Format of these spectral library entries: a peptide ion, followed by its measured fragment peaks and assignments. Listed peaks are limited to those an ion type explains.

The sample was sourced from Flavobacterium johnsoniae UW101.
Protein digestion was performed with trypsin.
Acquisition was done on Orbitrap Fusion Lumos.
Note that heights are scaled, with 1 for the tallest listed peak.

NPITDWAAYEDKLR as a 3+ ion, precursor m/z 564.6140
159.090 0.36 = Imm-W / 175.118 0.13 = y1 / 183.148 0.21 = int. PI-CO / 184.107 0.08 = a2 / 195.075 0.09 = b2-NH3
200.138 0.04 = y3-NH3++ / 211.143 0.08 = int. PI / 212.102 0.06 = b2 / 230.128 0.04 = int. WA-CO / 258.122 0.05 = int. WA
266.163 0.04 = y4++ / 274.117 0.08 = int. DW-CO / 288.201 0.08 = y2 / 302.112 0.12 = int. DW / 307.175 0.06 = b3-H2O
308.160 0.17 = b3-NH3 / 321.681 0.05 = y5-H2O++ / 322.176 0.07 = y5-NH3++ / 325.186 0.14 = b3 / 330.164 0.04 = int. ITD
373.147 0.05 = int. DWA / 385.149 0.04 = int. TDW-H2O / 403.159 0.10 = int. TDW / 412.217 0.19 = y6++ / 416.296 0.26 = y3
427.217 0.07 = int. PITD / 444.184 0.04 = int. DWAA / 447.736 0.20 = y7++ / 474.196 0.09 = int. TDWA / 483.254 0.24 = y8++
531.323 0.31 = y4 / 541.258 0.05 = b5 / 567.779 0.06 = y9-NH3++ / 576.293 0.26 = y9++ / 633.805 0.07 = y10++
634.309 0.10 = y10++ isotope / 642.355 0.03 = y5-H2O / 660.364 0.58 = y5 / 675.324 0.04 = y11-H2O++ / 684.330 0.30 = y11++
740.871 0.06 = y12++ / 798.377 0.04 = b7 / 806.401 0.04 = y6-NH3 / 823.427 0.72 = y6 / 877.437 0.04 = y7-NH3
894.462 1.00 = y7 / 965.500 0.56 = y8 / 1151.579 0.08 = y9 / 1266.595 0.08 = y10
Estimated confidence: 0.99

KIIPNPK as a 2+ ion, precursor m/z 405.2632
101.106 0.06 = a1 / 129.101 1.00 = y1-H2O / 130.085 0.23 = y1-NH3 / 147.111 0.24 = y1 / 225.158 0.07 = b2-NH3
226.153 0.08 = y2-H2O / 244.164 0.49 = y2 / 355.268 0.04 = b3 / 358.206 0.05 = y3 / 438.231 0.05 = y4-NH3
455.258 0.50 = y4 / 568.342 0.32 = y5 / 681.428 0.12 = y6
Estimated confidence: 0.99

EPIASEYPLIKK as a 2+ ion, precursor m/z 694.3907
129.101 0.47 = y1-H2O / 130.085 0.09 = y1-NH3 / 136.075 0.14 = Imm-Y / 147.112 0.21 = y1 / 159.075 0.19 = int. AS
183.148 0.37 = int. PI-CO / 199.106 0.33 = a2 / 209.091 0.55 = b2-H2O / 211.143 0.46 = int. PI / 242.186 0.26 = int. IK
257.196 0.12 = y2-H2O / 275.206 0.50 = y2 / 282.180 0.17 = int. PIA / 322.175 0.21 = b3-H2O / 324.227 0.29 = int. PLI
374.206 0.20 = int. YPL / 388.290 0.34 = y3 / 390.162 0.15 = int. EYP / 393.211 0.32 = b4-H2O / 411.222 0.14 = b4
452.321 0.21 = int. PLIK / 487.291 0.18 = int. YPLI / 598.425 0.94 = y5 / 661.320 0.20 = int. PIASEY / 761.490 0.37 = y6
890.531 0.35 = y7 / 977.562 0.86 = y8 / 1030.585 0.16 = y9-H2O / 1048.596 1.00 = y9 / 1161.677 0.25 = y10
Estimated confidence: 0.99

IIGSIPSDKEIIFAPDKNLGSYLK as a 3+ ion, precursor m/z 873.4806
199.179 1.00 = a2 / 227.174 0.59 = b2 / 240.133 0.35 = int. KE-H2O / 258.144 0.15 = int. KE / 260.196 0.13 = y2
284.196 0.16 = b3 / 300.118 0.10 = int. PSD / 341.181 0.19 = int. PDK / 343.233 0.13 = a4 / 353.217 0.56 = b4-H2O
371.227 0.23 = b4 / 428.212 0.40 = int. PSDK / 557.255 0.42 = int. PSDKE / 567.311 0.22 = y5 / 670.337 0.41 = int. PSDKEI
680.398 0.15 = y6 / 783.419 0.34 = b8 / 794.440 0.24 = y7 / 922.530 0.19 = y8 / 1037.554 0.15 = y9
1040.554 0.17 = b10 / 1068.066 0.31 = y19++ / 1134.610 0.91 = y10 / 1205.648 0.37 = y11 / 1352.709 0.42 = y12
1465.795 0.26 = y13 / 1578.877 0.14 = y14
Estimated confidence: 0.99